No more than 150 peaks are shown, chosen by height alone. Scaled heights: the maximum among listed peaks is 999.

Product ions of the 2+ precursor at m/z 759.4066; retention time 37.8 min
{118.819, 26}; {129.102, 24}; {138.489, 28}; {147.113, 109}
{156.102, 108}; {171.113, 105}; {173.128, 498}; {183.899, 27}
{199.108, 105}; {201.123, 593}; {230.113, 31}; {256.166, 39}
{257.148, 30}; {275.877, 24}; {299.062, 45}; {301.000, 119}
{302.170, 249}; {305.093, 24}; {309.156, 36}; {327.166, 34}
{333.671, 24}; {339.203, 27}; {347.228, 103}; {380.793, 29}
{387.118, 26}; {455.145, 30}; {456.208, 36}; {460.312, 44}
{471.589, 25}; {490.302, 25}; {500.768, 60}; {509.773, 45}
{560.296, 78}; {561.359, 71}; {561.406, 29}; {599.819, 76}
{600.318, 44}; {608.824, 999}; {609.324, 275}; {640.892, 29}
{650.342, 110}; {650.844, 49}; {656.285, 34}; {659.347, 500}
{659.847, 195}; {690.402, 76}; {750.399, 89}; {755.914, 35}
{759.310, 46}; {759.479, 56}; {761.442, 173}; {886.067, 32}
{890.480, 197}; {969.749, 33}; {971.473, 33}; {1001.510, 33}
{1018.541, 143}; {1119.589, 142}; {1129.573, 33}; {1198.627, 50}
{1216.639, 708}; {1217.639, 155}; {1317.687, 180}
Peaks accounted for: 147.11: y1 +K, 347.23: y2 +K(lac), 460.31: y3 +L, 561.36: y4 +T, 690.40: y5 +E, 761.44: y6 +A, 890.48: y7 +E, 1018.54: y8 +Q, 509.77: y8^2+, 1119.59: y9 +T, 560.30: y9^2+, 1216.64: y10 +P, 608.82: y10^2+, 1317.69: y11 +T, 659.35: y11^2+, 201.12: b2 +SI, 302.17: b3 +T, 129.10: y1-H2O, 1001.51: y8-NH3, 500.77: y8-H2O^2+, 1198.63: y10-H2O, 599.82: y10-H2O^2+, 650.34: y11-H2O^2+, 173.13: a2, 750.40: precursor-H2O^2+, 171.11: internal TP-CO, 199.11: internal TP, 230.11: internal TQ, 309.16: internal PTQ-H2O, 327.17: internal PTQ, 456.21: internal PTQE, 656.29: internal PTQEAE, 600.32: y10-H2O^2+ isotope, 609.32: y10^2+ isotope, 650.84: y11-H2O^2+ isotope, 659.85: y11^2+ isotope, 1217.64: y10 isotope
ID: SITPTQEAETLK(lac)K (prob. 0.90)
Modified residues: lactylation on K12; Formula: C65H112N16O25; Explained intensity: 87%; Observed mass: 1516.799 Da

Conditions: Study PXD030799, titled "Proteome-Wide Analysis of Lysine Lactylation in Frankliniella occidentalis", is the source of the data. The sample was taken from Frankliniella sp. BIOUG14947-G11. The sample: material: whole insect; extract: anti-lactyllysine immunoaffinity enrichment. The protease here was trypsin. Instrument and fragmentation method: Q Exactive HF, HCD.